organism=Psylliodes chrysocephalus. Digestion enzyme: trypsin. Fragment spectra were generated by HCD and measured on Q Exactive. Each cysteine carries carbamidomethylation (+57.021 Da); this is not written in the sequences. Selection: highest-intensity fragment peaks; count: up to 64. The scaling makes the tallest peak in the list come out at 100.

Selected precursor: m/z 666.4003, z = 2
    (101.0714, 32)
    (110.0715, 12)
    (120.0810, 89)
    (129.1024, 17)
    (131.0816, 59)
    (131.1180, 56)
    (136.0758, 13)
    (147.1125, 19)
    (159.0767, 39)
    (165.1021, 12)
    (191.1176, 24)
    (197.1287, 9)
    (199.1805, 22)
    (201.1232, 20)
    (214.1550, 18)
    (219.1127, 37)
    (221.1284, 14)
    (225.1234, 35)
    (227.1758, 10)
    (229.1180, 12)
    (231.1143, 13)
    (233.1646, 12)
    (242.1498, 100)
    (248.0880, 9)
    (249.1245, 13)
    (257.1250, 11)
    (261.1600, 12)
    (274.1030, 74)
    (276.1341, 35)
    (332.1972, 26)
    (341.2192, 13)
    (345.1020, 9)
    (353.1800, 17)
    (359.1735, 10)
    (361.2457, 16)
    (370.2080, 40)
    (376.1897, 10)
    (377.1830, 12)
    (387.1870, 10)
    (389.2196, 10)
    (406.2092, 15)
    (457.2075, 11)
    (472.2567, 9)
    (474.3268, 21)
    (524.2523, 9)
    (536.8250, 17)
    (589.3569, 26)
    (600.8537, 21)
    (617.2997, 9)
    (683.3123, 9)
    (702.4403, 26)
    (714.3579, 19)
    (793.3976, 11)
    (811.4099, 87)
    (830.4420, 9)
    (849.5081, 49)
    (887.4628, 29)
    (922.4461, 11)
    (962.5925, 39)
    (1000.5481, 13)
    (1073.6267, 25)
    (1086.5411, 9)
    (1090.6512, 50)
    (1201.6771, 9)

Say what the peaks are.
101.0714 imm Q, 120.0810 imm F, 129.1024 y1-H2O, 147.1125 y1, 201.1232 ID-CO internal, 214.1550 a2, 225.1234 b2-NH3, 229.1180 ID internal, 233.1646 LF-CO internal, 242.1498 b2, 257.1250 QQ internal, 261.1600 LF internal, 353.1800 b3-NH3, 361.2457 y3, 370.2080 b3, 376.1897 FID internal, 389.2196 QLF internal, 474.3268 y4, 536.8250 y9-H2O++, 589.3569 y5, 600.8537 y10-H2O++, 702.4403 y6, 849.5081 y7, 962.5925 y8, 1073.6267 y9-NH3, 1090.6512 y9, 1201.6771 y10-NH3

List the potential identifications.
* LQQLFIDLTLK | 99%
Further peaks fit a co-eluting peptide: AFLLGPWIESAK (2+), giving 219.1127 b2, 332.1972 b3, 830.4420 y7, 887.4628 y8, 1000.5481 y9